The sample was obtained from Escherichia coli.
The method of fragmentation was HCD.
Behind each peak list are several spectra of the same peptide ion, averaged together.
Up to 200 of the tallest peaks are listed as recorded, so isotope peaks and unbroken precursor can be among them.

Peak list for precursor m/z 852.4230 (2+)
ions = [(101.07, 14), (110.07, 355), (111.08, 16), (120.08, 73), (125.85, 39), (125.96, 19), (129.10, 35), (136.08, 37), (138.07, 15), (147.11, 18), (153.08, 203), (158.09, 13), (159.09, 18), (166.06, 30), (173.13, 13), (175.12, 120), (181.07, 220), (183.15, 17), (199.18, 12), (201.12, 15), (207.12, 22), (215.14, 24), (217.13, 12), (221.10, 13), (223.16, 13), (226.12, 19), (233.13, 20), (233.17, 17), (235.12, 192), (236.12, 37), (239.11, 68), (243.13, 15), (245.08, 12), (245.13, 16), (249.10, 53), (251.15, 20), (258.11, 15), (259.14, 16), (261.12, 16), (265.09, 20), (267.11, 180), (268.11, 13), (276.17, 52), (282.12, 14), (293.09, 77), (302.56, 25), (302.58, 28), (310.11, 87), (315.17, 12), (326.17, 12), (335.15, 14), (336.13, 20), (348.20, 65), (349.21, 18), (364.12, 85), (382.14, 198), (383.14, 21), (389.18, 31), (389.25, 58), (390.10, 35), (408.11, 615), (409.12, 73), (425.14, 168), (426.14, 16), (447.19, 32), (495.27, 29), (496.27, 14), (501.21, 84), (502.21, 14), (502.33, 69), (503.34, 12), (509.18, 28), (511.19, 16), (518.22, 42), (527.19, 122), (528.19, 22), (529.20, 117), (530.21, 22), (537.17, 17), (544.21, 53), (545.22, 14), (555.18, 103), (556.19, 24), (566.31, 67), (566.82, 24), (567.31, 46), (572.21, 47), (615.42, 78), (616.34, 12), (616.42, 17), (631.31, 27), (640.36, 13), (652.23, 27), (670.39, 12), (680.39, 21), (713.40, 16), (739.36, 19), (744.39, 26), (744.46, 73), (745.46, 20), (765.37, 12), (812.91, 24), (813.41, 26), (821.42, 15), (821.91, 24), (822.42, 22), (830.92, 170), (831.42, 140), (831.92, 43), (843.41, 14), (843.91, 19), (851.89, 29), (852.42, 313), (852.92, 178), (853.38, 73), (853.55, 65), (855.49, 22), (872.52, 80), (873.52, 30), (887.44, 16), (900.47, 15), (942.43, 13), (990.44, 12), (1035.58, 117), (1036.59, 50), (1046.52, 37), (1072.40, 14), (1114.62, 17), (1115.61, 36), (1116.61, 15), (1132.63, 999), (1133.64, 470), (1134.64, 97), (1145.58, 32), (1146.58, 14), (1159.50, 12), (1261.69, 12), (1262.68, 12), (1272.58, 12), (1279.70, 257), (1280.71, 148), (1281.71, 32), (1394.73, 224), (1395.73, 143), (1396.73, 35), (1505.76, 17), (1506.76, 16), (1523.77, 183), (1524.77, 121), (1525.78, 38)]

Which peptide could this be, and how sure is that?
[Carbamyl]-HEDFPYQEILLTR
Conf.: 99%
Not ruled out: nothing close

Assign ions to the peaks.
y9 1132.63, y9 M+1 1133.64, H immonium 110.07, precursor²⁺ 852.42, y10 1279.70, y11 1394.73, b1 181.07, a1 153.08, y12 1523.77, precursor²⁺ M+1 852.92, b3 425.14, y10 M+1 1280.71, y11 M+1 1395.73, y12 M+1 1524.77, y1 175.12, y8 1035.58, y9 M+2 1134.64, b2 310.11, y7 872.52, y5 615.42, F immonium 120.08, y6 744.46, y4 502.33, y3 389.25, a4 544.21, y2 276.17, y8 M+1 1036.59, b4 572.21, internal PYQE 518.22, y12 M+2 1525.78, Y immonium 136.08, y9-NH3 1115.61, y11 M+2 1396.73, y10 M+2 1281.71, internal PYQ 389.18, y7 M+1 873.52, internal PYQEI 631.31, internal PYQEIL 744.39, internal LT 215.14, y9²⁺ 566.82, y7-NH3 855.49, internal PY-CO 233.13, y6 M+1 745.46, precursor-NH3²⁺ 843.91, y9-H2O 1114.62, y12-H2O 1505.76, y5 M+1 616.42, internal FP 245.13, b3 M+1 426.14, internal PY 261.12, y12-H2O M+1 1506.76, H immonium M+1 111.08, y2-NH3 259.14, internal QE 258.11, internal EI 243.13, y9-NH3 M+1 1116.61, Q immonium 101.07, b8-NH3 1072.40, a2 282.12, a4 M+1 545.22, precursor-H2O²⁺ 843.41, y10²⁺ 640.36, y1-NH3 158.09, y10-H2O 1261.69, b12²⁺ 765.37, y10-NH3 1262.68, internal FP-CO 217.13, internal ED 245.08, y4 M+1 503.34

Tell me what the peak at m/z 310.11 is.
It is b2 at m/z 310.11: the first 2 residues (HE), charge 1+.